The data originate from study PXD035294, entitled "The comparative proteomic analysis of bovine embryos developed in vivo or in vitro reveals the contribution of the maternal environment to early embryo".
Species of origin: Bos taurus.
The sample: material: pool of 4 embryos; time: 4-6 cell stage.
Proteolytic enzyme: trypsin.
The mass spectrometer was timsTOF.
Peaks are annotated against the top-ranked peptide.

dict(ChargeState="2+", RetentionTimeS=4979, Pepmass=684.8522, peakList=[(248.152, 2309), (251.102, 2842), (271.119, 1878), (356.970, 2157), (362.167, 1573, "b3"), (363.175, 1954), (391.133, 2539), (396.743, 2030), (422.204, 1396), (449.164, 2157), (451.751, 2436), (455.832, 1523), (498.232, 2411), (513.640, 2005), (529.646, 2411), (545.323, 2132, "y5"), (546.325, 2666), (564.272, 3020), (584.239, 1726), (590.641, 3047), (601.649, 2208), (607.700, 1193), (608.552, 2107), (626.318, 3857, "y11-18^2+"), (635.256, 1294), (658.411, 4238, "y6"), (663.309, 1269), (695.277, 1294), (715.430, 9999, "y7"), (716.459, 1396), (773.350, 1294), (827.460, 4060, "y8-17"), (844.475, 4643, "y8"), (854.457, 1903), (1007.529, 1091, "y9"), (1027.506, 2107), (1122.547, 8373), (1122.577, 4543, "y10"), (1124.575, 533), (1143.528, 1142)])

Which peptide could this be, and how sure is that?
VFDYEGLGDLLK, 99%

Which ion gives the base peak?
Peak m/z 715.430 -> y7: the last 7 residues (GLGDLLK), charge 1+.